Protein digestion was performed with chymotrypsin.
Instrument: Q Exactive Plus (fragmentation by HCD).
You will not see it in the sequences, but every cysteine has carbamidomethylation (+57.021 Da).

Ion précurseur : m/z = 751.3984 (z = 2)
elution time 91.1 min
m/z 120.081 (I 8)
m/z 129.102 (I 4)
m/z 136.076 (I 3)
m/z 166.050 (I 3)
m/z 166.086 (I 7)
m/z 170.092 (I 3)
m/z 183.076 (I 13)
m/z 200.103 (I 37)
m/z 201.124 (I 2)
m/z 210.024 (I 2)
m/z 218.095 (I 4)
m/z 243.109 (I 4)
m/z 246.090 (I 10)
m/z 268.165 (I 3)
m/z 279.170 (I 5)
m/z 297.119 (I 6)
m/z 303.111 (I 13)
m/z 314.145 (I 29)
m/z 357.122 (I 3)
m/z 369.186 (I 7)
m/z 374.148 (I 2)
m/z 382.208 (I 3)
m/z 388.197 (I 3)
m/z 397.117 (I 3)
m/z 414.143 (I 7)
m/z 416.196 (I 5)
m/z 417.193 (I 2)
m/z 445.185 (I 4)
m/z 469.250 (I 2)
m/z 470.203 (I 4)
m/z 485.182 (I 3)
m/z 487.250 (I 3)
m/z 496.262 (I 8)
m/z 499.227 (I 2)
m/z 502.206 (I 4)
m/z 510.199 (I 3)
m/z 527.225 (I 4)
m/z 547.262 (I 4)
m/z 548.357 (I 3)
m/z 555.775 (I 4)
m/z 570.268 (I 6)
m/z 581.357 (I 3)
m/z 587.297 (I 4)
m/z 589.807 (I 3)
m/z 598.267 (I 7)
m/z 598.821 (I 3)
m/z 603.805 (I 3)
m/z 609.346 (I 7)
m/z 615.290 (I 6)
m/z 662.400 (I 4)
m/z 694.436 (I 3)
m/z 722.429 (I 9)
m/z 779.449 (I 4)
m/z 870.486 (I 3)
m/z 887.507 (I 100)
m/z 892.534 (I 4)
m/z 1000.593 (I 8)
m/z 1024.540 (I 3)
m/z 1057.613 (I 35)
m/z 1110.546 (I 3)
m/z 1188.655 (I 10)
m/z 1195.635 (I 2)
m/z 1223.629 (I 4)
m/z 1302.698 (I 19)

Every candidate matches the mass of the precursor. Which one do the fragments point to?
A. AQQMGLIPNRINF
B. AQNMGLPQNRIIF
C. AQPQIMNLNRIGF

AQNMGLPQNRIIF, option B. Compare the matched b and y ions: 3 for A, 17 for B and 3 for C.

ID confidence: 0.99
Peak annotations: 120.081 = imm. F; 166.086 = y1; 183.076 = b2-NH3; 200.103 = b2; 218.095 = internal NM-CO; 243.109 = internal QN; 246.090 = internal NM; 268.165 = internal GLP; 279.170 = y2; 297.119 = b3-NH3; 303.111 = internal NMG; 314.145 = b3; 374.148 = internal QNM; 416.196 = internal NMGL; 417.193 = a4; 445.185 = b4; 485.182 = b5-NH3; 496.262 = internal PQNR; 502.206 = b5; 547.262 = b10-NH3 2+; 548.357 = y4; 555.775 = b10 2+; 587.297 = a6; 598.267 = b6-NH3; 603.805 = b11-NH3 2+; 609.346 = internal PQNRI; 615.290 = b6; 662.400 = y5; 722.429 = internal PQNRII; 870.486 = y7-NH3; 887.507 = y7; 1000.593 = y8; 1057.613 = y9; 1110.546 = b10; 1188.655 = y10; 1195.635 = a11; 1223.629 = b11; 1302.698 = y11